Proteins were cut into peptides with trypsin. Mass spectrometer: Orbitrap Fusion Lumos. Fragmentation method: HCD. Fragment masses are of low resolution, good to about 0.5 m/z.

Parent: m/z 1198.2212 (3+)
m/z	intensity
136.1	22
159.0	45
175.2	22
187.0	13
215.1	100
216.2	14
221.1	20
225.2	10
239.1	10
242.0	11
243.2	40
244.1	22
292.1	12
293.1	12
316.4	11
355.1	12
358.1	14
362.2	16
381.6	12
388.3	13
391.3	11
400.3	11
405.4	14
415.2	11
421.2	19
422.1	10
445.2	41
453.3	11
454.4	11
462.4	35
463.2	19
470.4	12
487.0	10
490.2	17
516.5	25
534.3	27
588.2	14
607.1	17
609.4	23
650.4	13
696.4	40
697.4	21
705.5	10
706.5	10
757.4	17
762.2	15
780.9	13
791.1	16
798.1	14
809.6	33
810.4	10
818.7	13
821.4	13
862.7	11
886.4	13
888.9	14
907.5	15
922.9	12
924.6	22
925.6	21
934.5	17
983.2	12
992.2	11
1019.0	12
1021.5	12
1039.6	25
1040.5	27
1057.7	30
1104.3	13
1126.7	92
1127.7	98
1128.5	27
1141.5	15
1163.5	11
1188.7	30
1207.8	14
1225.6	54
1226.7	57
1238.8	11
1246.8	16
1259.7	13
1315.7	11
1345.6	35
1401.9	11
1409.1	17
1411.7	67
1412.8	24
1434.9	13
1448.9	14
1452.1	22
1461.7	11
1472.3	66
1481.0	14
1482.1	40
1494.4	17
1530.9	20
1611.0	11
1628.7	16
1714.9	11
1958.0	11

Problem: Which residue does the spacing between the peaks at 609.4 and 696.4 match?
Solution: Between the peaks lies a gap of 87.0, matching serine (S), for which the residue mass is 87.0.

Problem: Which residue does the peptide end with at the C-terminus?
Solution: R, that is, arginine.

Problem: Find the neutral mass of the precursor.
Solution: 3591.642 Da, where the mass equals 3 times (m/z − 1.00728).

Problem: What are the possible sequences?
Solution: EIYGAVGSQVTLHCSFWSSEWVSDDISFTWR (confidence 99%)

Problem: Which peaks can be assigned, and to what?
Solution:
Imm-Y 136.1
Imm-W 159.0
y1 175.2
a2 215.1
b2-H2O 225.2
b2 243.2
b3-H2O 388.3
y6²⁺ 405.4
y3 462.4
b5 534.3
y4 609.4
y5 696.4
y5 M+1 697.4
y6 809.6
y6 M+1 810.4
y7-NH3 907.5
y7 924.6
y8-H2O 1021.5
y8 1039.6
y9 1126.7
y10 1225.6
y11 1411.7
y11 M+1 1412.8
y24²⁺ 1452.1
y25²⁺ 1481.0
y14 1714.9